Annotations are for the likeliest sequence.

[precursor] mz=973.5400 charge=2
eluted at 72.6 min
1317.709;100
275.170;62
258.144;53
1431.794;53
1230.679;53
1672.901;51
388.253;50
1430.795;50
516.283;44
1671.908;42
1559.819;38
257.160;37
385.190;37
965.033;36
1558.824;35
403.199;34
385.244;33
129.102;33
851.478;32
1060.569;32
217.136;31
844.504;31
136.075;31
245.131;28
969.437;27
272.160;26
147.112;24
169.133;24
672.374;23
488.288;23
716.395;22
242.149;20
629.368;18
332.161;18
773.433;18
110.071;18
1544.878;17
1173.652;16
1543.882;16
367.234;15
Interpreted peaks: 147.112 [y(1)+ +K], 275.170 [y(2)+ +Q], 388.253 [y(3)+ +I], 844.504 [y(7)+], 1060.569 [y(9)+ +TD], 1173.652 [y(10)+ +L], 1230.679 [y(11)+ +G], 1317.709 [y(12)+ +S], 1430.795 [y(13)+ +L], 1543.882 [y(14)+ +L], 851.478 [y(16)++ +SA], 245.131 [b(2)+ +LM], 332.161 [b(3)+ +S], 403.199 [b(4)+ +A], 516.283 [b(5)+ +L], 629.368 [b(6)+ +L], 716.395 [b(7)+ +S], 1558.824 [b(15)+], 1671.908 [b(16)+ +I], 129.102 [y(1)-H2O+], 257.160 [y(2)-H2O+], 258.144 [y(2)-NH3+], 385.190 [b(4)-H2O+], 217.136 [a(2)+], 488.288 [a(5)+], 965.033 [precursor-NH3++], 242.149 [internal IQ], 272.160 [internal SAL], 385.244 [internal SALL], 1431.794 [y(13)+ 13C], 1544.878 [y(14)+ 13C], 1559.819 [b(15)+ 13C], 1672.901 [b(16)+ 13C]
ID: LMSALLSGLTDRNSVIQK 0.99
Mods: none; Explained intensity: 88%; Bonds covered: 12 of 17; Protein match: Proteasome adapter and scaffold protein ECM29 (ECPAS, Q5VYK3); Position in protein: 1401-1418; Protein's organism: Homo sapiens; Precursor neutral mass: 1945.065 Da; Order not shown by the fragments: L1-M2, T10-D11, R12-V15

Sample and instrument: The biological material was derived from Homo sapiens. The sample: extract: whole proteome; method: triplex SILAC (light/medium/heavy), basic reversed-phase fractionation, Q Exactive; silac mix: light lenalidomide 1 uM, medium lenalidomide 10 uM, heavy DMSO; fraction: 11. Proteins were cut into peptides with trypsin. Fragmentation was carried out by HCD.